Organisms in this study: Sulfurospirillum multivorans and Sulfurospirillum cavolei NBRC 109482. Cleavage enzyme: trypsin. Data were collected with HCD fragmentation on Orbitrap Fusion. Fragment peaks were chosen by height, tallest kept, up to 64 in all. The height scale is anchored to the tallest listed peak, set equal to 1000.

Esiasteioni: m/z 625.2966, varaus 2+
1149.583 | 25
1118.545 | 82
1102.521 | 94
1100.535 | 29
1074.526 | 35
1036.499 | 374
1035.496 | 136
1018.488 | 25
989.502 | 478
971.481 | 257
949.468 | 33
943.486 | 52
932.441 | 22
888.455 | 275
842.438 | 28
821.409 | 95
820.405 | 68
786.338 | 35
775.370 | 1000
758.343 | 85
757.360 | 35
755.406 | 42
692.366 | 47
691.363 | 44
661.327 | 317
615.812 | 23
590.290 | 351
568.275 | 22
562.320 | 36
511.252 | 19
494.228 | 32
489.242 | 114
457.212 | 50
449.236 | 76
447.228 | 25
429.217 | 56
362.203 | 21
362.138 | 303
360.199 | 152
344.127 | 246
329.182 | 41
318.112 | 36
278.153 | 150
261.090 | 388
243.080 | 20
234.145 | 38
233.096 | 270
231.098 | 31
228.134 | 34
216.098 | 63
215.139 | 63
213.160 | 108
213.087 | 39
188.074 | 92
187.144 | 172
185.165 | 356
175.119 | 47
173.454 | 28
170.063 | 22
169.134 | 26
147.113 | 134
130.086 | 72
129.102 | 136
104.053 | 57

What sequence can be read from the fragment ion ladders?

The precursor at m/z 625.2966 with charge 2+ has a neutral mass of 1248.579 Da.

y series, C-terminal residue first, counted from water plus a proton (19.018):
y1 175.119: +156.101 = R
y? 360.199: +185.080 = maybe A + N, or G + Q; order not shown
y? 489.242: +129.043 = E
y? 590.290: +101.048 = T
y? 661.327: +71.037 = A
y? 775.370: +114.043 = N
y? 888.455: +113.085 = L/I
y? 989.502: +101.047 = T
y? 1118.545: +129.043 = E
Delta mass, final y ion to intact peptide (MH+): 131.04 = M

b ladder, starting at 1.007 for a proton, read from the N-terminus:
b2 261.090: +260.083 = maybe E + M; order not shown
b3 362.138: +101.048 = T

Reading, N- to C-terminus: METLNATE<gap 185.080>R (unresolved stretches are given as masses). L = Leu or Ile.

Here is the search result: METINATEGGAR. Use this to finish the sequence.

185.080 = GGA (calculated 185.080)
Total: 1248.577 Da calculated, 1248.579 Da from the precursor.

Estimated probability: 99%
Peak labels: 175.119 -> y1; 360.199 -> y4; 489.242 -> y5; 590.290 -> y6; 661.327 -> y7; 775.370 -> y8; 888.455 -> y9; 989.502 -> y10; 1118.545 -> y11; 261.090 -> b2; 362.138 -> b3; 757.360 -> y8-H2O; 758.343 -> y8-NH3; 1100.535 -> y11-H2O; 243.080 -> b2-H2O; 344.127 -> b3-H2O; 457.212 -> b4-H2O; 233.096 -> a2; 187.144 -> internal-TI-CO; 213.087 -> internal-ET-H2O; 215.139 -> internal-TI; 231.098 -> internal-ET; 329.182 -> internal-TIN; 104.053 -> imm M
Another precursor seems to contribute: INERLESEMK, charge 2, m/z 624.82; its peaks: 147.113 -> y1; 228.134 -> b2; 278.153 -> y2; 494.228 -> y4; 755.406 -> b6; 842.438 -> b7; 971.481 -> b8; 1102.521 -> b9